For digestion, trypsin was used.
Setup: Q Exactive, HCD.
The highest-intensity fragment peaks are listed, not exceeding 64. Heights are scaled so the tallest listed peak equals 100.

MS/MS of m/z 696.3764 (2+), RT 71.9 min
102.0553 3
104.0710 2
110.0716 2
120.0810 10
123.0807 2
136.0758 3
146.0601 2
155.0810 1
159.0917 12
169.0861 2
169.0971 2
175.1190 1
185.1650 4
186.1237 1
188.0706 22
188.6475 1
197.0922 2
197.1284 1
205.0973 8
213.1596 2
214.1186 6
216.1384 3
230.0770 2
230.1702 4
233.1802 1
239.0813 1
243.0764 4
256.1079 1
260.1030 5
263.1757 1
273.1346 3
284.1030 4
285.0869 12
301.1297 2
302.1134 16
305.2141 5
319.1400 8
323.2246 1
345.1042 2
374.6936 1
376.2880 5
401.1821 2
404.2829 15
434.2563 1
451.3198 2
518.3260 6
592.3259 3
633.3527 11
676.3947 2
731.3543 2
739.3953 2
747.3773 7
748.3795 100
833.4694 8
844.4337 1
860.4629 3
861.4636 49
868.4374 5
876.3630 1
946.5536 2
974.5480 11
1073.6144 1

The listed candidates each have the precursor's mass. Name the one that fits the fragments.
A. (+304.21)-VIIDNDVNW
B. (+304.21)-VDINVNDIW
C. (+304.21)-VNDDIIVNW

C, which is (+304.21)-VNDDIIVNW. Ion matches (b and y): 5 for A, 2 for B and 9 for C.

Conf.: 0.99
Ions assigned: b4 = 748.3795, b5 = 861.4636, y2-NH3 = 302.1134, b1 = 404.2829, W immonium = 159.0917, b6 = 974.5480, b3 = 633.3527, a5 = 833.4694, y2 = 319.1400, y1 = 205.0973, internal VN = 214.1186, b2 = 518.3260, a1 = 376.2880, tag ion = 305.2141, internal IV-CO = 185.1650, y3-NH3 = 401.1821, internal NDD = 345.1042, a6 = 946.5536, internal IV = 213.1596, b4-NH3 = 731.3543, internal ND = 230.0770, y2-H2O = 301.1297, b7 = 1073.6144, internal VN-CO = 186.1237, b5-NH3 = 844.4337